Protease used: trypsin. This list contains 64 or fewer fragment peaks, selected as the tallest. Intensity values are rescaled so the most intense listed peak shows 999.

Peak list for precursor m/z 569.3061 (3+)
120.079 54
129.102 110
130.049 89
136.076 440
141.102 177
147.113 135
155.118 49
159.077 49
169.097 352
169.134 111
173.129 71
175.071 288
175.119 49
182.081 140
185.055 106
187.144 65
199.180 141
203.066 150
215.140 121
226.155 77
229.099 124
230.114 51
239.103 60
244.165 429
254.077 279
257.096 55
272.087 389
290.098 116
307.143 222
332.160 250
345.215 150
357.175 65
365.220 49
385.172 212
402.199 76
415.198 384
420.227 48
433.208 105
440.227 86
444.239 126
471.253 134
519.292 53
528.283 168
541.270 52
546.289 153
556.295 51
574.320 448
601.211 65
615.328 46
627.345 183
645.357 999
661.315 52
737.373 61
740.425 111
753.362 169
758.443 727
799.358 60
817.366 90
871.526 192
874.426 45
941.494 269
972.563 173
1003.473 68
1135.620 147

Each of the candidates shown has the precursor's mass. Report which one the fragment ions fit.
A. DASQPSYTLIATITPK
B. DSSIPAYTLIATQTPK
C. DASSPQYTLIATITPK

Answer: B

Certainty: 99%
Marked peaks: 129.10 = y1-H2O, 136.08 = immonium Y, 141.10 = internal PA-CO, 147.11 = y1, 169.10 = internal PA, 175.07 = a2, 185.06 = b2-H2O, 187.14 = internal TL-CO, 203.07 = b2, 215.14 = internal TL, 226.16 = y2-H2O, 230.11 = internal TQ, 244.17 = y2, 272.09 = b3-H2O, 290.10 = b3, 332.16 = internal PAY, 345.22 = y3, 385.17 = b4-H2O, 402.20 = internal ATQT, 433.21 = internal PAYT, 546.29 = internal PAYTL, 574.32 = y5, 627.35 = y6-H2O, 645.36 = y6, 740.43 = y7-H2O, 758.44 = y7, 817.37 = b8-H2O, 871.53 = y8, 972.56 = y9